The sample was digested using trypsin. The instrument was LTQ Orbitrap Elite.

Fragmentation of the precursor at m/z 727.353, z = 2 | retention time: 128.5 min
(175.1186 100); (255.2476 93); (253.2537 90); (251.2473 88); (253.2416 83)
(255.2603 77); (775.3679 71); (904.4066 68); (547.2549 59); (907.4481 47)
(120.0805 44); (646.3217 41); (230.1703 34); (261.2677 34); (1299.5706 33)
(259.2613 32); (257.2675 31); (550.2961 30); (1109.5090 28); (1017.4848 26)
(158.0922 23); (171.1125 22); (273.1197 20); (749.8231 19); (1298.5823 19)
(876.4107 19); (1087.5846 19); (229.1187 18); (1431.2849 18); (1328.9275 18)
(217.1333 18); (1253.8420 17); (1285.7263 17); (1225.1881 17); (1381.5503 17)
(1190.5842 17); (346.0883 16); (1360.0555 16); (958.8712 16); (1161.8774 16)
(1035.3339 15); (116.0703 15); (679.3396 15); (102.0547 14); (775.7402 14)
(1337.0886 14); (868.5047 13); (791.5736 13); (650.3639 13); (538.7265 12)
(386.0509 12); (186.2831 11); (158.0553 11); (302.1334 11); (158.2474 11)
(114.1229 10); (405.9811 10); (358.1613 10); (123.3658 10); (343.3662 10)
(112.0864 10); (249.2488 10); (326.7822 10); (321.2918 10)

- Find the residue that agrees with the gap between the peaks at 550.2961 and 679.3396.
  They sit 129.0435 apart, and that matches glutamate (E) (residue mass 129.0426).

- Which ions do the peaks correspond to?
  175.1186 is y1, 550.2961 is y4, 679.3396 is y5, 907.4481 is y7, 1109.5090 is y9, 547.2549 is b3, 646.3217 is b4, 775.3679 is b5, 904.4066 is b6, 1017.4848 is b7, 158.0922 is y1-NH3, 273.1197 is y2-NH3, 876.4107 is a6, 302.1334 is internal SDV, 358.1613 is internal VEE, 102.0547 is imm. E, 112.0864 is imm. R-NH3, 120.0805 is imm. F, 230.1703 is intact tag

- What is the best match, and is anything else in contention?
  [TMT6plex]-DSDVEELFDR - secure

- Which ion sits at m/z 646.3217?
  m/z 646.3217 = b4; the first 4 residues (DSDV), charge 1+.

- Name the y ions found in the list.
  y1, y4, y5, y7 and y9.